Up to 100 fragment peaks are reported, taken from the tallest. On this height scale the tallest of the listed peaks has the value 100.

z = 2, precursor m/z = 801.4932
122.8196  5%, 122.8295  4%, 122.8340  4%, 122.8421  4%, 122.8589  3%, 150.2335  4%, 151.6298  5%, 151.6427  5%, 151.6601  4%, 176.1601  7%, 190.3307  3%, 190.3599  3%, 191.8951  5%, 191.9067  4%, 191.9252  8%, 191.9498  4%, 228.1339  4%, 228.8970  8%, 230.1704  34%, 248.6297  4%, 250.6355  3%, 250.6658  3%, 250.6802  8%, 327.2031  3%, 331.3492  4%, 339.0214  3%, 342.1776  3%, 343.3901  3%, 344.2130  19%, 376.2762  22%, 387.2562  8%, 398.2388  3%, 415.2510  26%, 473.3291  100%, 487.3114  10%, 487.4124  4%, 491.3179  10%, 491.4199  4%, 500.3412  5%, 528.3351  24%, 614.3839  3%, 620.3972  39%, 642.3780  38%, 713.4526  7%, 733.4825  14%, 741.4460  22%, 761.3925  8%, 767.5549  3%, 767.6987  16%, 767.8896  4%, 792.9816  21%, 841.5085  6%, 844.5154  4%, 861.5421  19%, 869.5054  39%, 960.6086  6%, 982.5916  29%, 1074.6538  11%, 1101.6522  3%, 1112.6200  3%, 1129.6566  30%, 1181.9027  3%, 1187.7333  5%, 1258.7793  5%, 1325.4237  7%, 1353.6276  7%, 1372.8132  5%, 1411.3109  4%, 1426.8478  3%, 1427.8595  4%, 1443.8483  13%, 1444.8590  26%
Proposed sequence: [TMT6plex]-NALNVQIFPK[TMT6plex]
Certainty: 99%
Modified residues: a TMT 6/10/11-plex tag on the N-terminus and a TMT 6/10/11-plex tag on K10; Calculated mass: 1600.9707 Da; Protein: Pyruvate kinase (pyk, A0A7Y7UHL5); Position in protein: 214-223; Protein's organism: Lacticaseibacillus rhamnosus; Neutral mass: 1600.972 Da
Marked peaks:
228.1339 → int LN
230.1704 → tag ion
327.2031 → int LNV
342.1776 → int NVQ
344.2130 → b1
376.2762 → y1
387.2562 → a2
398.2388 → int ALNV
415.2510 → b2
473.3291 → y2
500.3412 → a3
528.3351 → b3
614.3839 → a4
620.3972 → y3
642.3780 → b4
713.4526 → a5
733.4825 → y4
741.4460 → b5
792.9816 → parent-NH3²⁺
841.5085 → a6
844.5154 → y5-NH3
861.5421 → y5
869.5054 → b6
960.6086 → y6
982.5916 → b7
1074.6538 → y7
1129.6566 → b8
1187.7333 → y8
1258.7793 → y9

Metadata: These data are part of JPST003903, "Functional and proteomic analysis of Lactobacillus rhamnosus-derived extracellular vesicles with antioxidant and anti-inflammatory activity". Taxon: Lacticaseibacillus rhamnosus. The sample: strain: BS-Pro-8 (KCTC 15876BP); material: bacterial vesicles (extracellular vesicles and cell-derived vesicles, pooled); method: TMT 6-plex, nano-LC C18, Orbitrap Exploris 480; tmt channels: extracellular vesicles and cell-derived vesicles. enzyme=trypsin. Precursors were fragmented using HCD.